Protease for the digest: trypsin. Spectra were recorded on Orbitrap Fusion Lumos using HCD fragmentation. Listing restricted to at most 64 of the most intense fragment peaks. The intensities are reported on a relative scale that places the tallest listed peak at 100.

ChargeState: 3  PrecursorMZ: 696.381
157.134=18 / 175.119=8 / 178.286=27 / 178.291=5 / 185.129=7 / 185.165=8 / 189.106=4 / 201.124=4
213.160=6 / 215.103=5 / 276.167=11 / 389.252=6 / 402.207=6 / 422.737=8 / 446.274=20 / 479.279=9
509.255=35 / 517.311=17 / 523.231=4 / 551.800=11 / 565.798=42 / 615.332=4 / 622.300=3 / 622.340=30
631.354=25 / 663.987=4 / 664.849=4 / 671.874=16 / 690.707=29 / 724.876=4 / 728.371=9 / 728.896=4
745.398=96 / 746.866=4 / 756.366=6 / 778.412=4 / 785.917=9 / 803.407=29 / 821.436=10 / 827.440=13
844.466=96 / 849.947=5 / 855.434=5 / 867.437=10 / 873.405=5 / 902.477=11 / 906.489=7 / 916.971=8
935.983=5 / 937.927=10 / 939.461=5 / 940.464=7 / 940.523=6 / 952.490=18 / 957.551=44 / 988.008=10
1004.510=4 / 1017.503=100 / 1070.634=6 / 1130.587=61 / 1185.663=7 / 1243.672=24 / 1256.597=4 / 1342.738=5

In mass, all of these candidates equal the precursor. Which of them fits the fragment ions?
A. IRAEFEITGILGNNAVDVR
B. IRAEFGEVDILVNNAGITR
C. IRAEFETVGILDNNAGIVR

Selected: B, IRAEFGEVDILVNNAGITR.

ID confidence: 99%
Marked peaks: 175.119 (y1) | 185.165 (int LV-CO) | 213.160 (int LV) | 215.103 (int VD) | 276.167 (y2) | 389.252 (y3) | 402.207 (b7++) | 422.737 (y8++) | 446.274 (y4) | 479.279 (y9++) | 509.255 (b9++) | 517.311 (y5) | 565.798 (b10++) | 622.340 (b11++) | 631.354 (y6) | 671.874 (b12++) | 690.707 (p-NH3+++) | 728.371 (y7-NH3) | 728.896 (b13++) | 745.398 (y7) | 785.917 (b14++) | 803.407 (b7) | 821.436 (b15++) | 827.440 (y8-NH3) | 844.466 (y8) | 849.947 (b16++) | 902.477 (b8) | 906.489 (b17++) | 940.523 (y9-NH3) | 957.551 (y9) | 1017.503 (b9) | 1070.634 (y10) | 1130.587 (b10) | 1185.663 (y11) | 1243.672 (b11) | 1342.738 (b12)